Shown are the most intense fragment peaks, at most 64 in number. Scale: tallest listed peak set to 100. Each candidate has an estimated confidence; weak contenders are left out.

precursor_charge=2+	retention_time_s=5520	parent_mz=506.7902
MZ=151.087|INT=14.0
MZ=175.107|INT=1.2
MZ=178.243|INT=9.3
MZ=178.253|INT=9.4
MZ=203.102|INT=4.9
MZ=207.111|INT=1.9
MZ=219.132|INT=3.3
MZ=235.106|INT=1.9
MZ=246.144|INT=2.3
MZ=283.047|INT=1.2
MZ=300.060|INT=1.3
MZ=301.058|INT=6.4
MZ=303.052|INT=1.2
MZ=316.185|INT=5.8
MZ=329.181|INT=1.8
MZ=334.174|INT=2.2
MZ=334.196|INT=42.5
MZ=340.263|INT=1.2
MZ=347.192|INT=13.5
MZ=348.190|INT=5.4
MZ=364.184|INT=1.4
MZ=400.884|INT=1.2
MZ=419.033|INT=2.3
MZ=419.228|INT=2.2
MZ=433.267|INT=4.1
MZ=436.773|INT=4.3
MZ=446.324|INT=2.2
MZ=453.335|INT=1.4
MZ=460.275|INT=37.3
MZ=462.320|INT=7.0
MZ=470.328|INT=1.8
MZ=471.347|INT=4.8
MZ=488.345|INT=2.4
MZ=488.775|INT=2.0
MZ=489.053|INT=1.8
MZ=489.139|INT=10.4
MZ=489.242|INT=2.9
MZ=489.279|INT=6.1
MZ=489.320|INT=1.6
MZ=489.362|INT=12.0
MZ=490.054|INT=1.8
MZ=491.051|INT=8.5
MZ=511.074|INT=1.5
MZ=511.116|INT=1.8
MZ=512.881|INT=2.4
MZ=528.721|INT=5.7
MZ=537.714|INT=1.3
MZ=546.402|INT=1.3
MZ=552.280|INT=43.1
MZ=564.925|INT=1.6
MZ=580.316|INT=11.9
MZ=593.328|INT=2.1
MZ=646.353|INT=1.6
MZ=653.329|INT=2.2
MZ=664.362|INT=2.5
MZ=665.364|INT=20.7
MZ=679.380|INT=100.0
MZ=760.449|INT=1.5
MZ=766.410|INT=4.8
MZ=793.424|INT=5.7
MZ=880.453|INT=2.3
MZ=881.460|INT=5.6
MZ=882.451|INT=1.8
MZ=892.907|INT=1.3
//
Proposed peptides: {"AYVVFVTTL": 0.99}
Mods: none
Elemental formula: C50H77N9O13
Calculated monoisotopic mass: 1011.5641 Da
Error: +1.7 ppm
Protein: HEAT repeat-containing protein 5B (HEATR5B, Q9P2D3)
Location: 310-318
Neutral mass: 1011.566 Da
Peak assignments: a2 = 207.111; b2 = 235.106; y3-H2O = 316.185; b3 = 334.174; y3 = 334.196; y4 = 433.267; b5 = 580.316; b6 = 679.380; y7-H2O = 760.449; b8 = 881.460
Likely interfering peptide: AYIGFIQSL [z=2] - y2 = 219.132; y3 = 347.192; b3 = 348.190; y4 = 460.275; b5 = 552.280; y6 = 664.362; b6 = 665.364; b7 = 793.424; b8 = 880.453

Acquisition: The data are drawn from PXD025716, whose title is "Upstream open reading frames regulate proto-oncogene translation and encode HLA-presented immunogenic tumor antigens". Organism: Homo sapiens. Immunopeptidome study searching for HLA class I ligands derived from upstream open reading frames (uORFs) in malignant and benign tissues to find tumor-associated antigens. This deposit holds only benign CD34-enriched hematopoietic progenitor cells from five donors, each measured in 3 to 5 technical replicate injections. Experimental condition: material: CD34-enriched hematopoietic progenitor cells from mobilized blood; clinical group: benign (no hematological malignancy); extract: HLA class I peptides (W6/32 immunoaffinity); method: nano-LC-MS/MS, Orbitrap Fusion Lumos, CID, positive. Was there a digestion step? No, the peptides were measured without protease treatment. The technique used to fragment the peptides was CID.